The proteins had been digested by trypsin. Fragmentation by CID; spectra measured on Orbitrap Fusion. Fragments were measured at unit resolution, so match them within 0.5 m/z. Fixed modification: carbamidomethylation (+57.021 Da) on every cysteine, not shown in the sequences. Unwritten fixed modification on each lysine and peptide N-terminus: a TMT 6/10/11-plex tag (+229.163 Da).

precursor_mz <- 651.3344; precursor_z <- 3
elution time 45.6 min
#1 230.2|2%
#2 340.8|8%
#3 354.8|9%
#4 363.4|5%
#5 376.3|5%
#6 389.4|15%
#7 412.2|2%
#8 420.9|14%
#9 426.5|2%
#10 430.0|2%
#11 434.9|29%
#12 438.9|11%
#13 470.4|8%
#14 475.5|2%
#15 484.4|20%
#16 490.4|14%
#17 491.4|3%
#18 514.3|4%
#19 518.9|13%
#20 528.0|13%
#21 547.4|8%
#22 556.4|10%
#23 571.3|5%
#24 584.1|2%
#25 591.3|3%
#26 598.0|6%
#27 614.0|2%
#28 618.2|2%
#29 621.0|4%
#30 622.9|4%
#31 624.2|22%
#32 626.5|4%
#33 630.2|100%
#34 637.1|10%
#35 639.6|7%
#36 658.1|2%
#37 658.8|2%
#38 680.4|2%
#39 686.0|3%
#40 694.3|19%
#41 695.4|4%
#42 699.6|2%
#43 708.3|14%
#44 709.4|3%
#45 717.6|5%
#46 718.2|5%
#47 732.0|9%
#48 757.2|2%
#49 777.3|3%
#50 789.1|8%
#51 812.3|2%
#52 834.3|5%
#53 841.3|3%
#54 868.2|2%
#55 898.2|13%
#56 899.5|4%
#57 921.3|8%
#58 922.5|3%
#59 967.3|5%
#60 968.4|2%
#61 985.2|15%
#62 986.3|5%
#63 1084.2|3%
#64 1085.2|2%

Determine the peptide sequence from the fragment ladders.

With m/z 651.3344 and charge 3+, the precursor has a neutral mass of 1950.981 Da.

y ladder as read from the C-terminus, with water plus a proton (19.018) as the base:
y2 490.4: +471.4 = a gap that could be K(+229.16) + N
y3 637.1: +146.7 = F
y4 694.3: +57.2 = G
y5 841.3: +147.0 = tentatively F, or M(+15.99)
y6 898.2: +56.9 = G
y7 985.2: +87.0 = S
From the final y ion to the full peptide (MH+): 966.8 = unidentified residues

b series read N-terminus first; origin at a proton (1.007):
b? 514.3: +513.3 = a gap that could be F + H, or H + M(+15.99), or Q + R, after taking off the terminal +229.16
b? 571.3: +57.0 = G
b? 708.3: +137.0 = H
b? 868.2: +159.9 = C(+57.02)
b? 967.3: +99.1 = V

Together the steps give <513.3>GHCVSG<147.0>GF<471.4>, with each open stretch written as its mass.

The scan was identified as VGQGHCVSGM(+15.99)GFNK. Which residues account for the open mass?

(+229.16)-VGQ weighs 513.311, for the gap of 513.3.
M(+15.99) weighs 147.035, for the gap of 147.0.
NK(+229.16) weighs 471.301, for the gap of 471.4.
Calculated mass 1950.981 Da; observed 1950.981 Da.

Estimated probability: 99%
Peaks accounted for: 354.8 [b5++]; 420.9 [y5++]; 434.9 [b6++]; 484.4 [b7++ or y7-H2O++]; 490.4 [y2]; 491.4 [y2 isotope]; 514.3 [b3]; 518.9 [b8-H2O++]; 528.0 [b8++]; 556.4 [b9++]; 571.3 [b4]; 622.9 [y9++]; 630.2 [b10++]; 637.1 [y3]; 694.3 [y4]; 695.4 [y4 isotope]; 708.3 [b5]; 709.4 [b5 isotope]; 732.0 [b12++]; 789.1 [b13++]; 812.3 [y13++]; 841.3 [y5]; 868.2 [b6]; 898.2 [y6]; 967.3 [b7]; 968.4 [b7 isotope]; 985.2 [y7]; 986.3 [y7 isotope]